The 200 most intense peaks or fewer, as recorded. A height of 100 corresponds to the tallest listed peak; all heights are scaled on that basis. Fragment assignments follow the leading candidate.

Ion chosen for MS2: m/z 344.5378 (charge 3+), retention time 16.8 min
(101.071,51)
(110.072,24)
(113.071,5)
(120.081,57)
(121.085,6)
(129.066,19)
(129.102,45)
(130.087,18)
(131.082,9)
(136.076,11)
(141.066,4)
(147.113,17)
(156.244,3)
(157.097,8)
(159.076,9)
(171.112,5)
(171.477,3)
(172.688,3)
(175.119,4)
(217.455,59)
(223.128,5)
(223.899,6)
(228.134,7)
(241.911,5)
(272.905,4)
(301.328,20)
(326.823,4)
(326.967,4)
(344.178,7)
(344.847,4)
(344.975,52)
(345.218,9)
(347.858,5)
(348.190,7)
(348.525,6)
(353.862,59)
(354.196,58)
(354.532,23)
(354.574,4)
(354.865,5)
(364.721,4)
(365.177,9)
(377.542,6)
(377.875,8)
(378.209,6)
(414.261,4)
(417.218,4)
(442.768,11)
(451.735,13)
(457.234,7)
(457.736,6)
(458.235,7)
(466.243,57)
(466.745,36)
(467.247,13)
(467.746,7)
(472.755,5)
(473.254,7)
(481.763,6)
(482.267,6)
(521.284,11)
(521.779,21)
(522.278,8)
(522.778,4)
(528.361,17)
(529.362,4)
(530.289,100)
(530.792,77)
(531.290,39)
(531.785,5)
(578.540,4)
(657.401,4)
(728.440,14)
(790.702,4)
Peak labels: y1 +K 147.113 | y4 +PRK 528.361 | y5 +E 657.401 | y6 +A 728.440 | y6(2+) 364.721 | y7(2+) +V 414.261 | y8(2+) +G 442.768 | y1-H2O 129.102 | y1-NH3 130.087 | imm. F 120.081 | imm. F isotope 121.085 | y4 isotope 529.362
Hits:
- FGVAEPRKK, almost certain
Bond coverage: 6 of 8; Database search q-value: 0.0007; Protein's organism: Mus musculus; Precursor neutral mass: 1030.592 Da; Stretches of unproven order: P6-K8

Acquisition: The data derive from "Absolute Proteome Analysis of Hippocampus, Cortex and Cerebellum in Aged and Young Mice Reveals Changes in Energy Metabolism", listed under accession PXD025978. The sample derives from Mus musculus. Sample details: strain: C57BL/10J; extract: SDS lysate, MED FASP LysC and trypsin digest. The sample was digested using trypsin. Peptides were fragmented with HCD and the spectra were recorded on Q Exactive HF.